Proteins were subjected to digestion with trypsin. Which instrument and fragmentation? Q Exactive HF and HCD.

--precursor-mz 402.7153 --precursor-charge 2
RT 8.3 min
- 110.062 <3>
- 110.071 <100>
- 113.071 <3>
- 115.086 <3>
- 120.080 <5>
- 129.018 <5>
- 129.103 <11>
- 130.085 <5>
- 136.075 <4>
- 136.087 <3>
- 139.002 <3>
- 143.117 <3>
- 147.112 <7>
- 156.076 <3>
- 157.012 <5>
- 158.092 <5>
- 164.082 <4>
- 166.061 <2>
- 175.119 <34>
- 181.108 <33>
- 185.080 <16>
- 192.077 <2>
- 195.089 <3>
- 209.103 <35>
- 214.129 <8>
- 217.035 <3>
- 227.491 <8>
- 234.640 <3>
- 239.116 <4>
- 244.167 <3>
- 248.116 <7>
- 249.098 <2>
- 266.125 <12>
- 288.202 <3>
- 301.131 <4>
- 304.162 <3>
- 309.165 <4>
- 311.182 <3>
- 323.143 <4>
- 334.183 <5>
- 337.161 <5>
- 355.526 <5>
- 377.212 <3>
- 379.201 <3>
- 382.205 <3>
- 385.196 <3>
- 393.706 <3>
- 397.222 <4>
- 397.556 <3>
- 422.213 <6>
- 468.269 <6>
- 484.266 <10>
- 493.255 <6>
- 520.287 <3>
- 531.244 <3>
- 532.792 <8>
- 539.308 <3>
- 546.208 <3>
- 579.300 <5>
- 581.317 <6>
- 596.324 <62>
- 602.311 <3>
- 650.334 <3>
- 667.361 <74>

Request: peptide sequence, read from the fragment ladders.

Given a precursor m/z of 402.7153 and a charge of 2+, the neutral mass equals 803.416 Da.

Stepping through the y ions from the C-terminus, beginning from water plus a proton (19.018):
y1 175.119: +156.101 = R
y(n) 468.269: +293.150 = possibly H + R (order not shown)
y(n) 539.308: +71.039 = A
y(n) 596.324: +57.016 = G
y(n) 667.361: +71.037 = A
MH+ exceeds the last y ion by 137.06, corresponding to H

b ladder as read from the N-terminus, with a proton (1.007) as the base:
b2 209.103: +208.096 = possibly A + H (order not shown)
b3 266.125: +57.022 = G
b4 337.161: +71.036 = A
b6 531.244: +194.083 = possibly G + H (order not shown)
From: last b ion; to: whole peptide (MH+ - H2O); difference: 255.17 = possibly R + V (order not shown)

Given the precursor mass, the b ion at 531.244 and the y ion at 175.119 break bonds that are 99.07 apart: V

The steps fix HAGA[gap 194.083]VR, where a mass stands for residues that they leave open.

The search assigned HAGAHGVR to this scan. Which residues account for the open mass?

HG weighs 194.080, for the gap of 194.083.
Calculated mass 803.415 Da; observed 803.416 Da.

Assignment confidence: very strong, 99%
Peak labels:
110.07 imm H
158.09 y1-NH3
175.12 y1
181.11 a2
195.09 int(HG)
209.10 b2
234.64 y4++
248.12 b3-H2O
266.13 b3
309.17 a4
334.18 y7++
337.16 b4
393.71 p-H2O++
468.27 y4
531.24 b6
539.31 y5
579.30 y6-NH3
596.32 y6
650.33 y7-NH3
667.36 y7